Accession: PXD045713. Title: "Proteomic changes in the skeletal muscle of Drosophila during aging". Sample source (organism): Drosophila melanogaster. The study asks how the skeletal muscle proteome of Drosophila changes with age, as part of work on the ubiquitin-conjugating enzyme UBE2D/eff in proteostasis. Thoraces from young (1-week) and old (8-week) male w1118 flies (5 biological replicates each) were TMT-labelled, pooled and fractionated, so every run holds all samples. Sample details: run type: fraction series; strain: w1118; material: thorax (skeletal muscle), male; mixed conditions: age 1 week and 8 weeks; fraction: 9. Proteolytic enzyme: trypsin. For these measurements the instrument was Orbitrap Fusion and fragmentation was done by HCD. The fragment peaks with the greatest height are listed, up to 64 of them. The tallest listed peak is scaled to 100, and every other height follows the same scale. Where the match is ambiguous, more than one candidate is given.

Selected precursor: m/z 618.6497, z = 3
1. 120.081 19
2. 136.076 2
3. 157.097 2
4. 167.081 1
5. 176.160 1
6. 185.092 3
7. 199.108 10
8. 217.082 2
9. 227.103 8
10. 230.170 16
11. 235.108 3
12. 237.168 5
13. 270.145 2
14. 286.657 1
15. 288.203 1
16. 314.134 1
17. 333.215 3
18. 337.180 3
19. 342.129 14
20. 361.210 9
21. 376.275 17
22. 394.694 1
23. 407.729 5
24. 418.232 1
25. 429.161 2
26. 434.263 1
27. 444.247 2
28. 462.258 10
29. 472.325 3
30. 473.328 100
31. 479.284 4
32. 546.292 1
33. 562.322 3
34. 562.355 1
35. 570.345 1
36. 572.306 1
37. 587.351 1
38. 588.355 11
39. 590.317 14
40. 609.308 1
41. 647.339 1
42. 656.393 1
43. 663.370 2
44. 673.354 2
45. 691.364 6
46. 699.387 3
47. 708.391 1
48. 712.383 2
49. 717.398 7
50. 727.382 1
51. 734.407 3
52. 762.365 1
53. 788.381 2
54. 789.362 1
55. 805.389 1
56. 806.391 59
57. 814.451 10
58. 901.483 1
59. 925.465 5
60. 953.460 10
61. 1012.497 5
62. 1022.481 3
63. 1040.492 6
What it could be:
#1 [+229.1629]-MTQTDFSPEDPK[+229.1629] (99%)
Molecular formula: C75[13C]8H130N16[15N]2O27S
Calculated mass: 1852.9283 Da
Intensity explained: 92%
Organism: Drosophila melanogaster
Fragment assignments: 120.081 -> imm(F), 157.097 -> internal SP-CO, 167.081 -> internal SP-H2O, 185.092 -> internal SP, 199.108 -> internal PE-CO, 217.082 -> internal TD, 227.103 -> internal PE, 230.170 -> whole tag, 235.108 -> internal FS, 237.168 -> y2++, 314.134 -> internal SPE, 333.215 -> a1, 342.129 -> internal PED, 361.210 -> b1, 376.275 -> y1, 407.729 -> y5++, 429.161 -> internal SPED, 434.263 -> a2, 444.247 -> b2-H2O, 462.258 -> b2, 473.328 -> y2, 562.322 -> a3, 570.345 -> y3-H2O, 572.306 -> b3-H2O, 588.355 -> y3, 590.317 -> b3, 663.370 -> a4, 673.354 -> b4-H2O, 691.364 -> b4, 699.387 -> y4-H2O, 717.398 -> y4, 788.381 -> b5-H2O, 789.362 -> b5-NH3, 806.391 -> b5, 814.451 -> y5, 901.483 -> y6, 925.465 -> a6, 953.460 -> b6, 1012.497 -> a7, 1022.481 -> b7-H2O, 1040.492 -> b7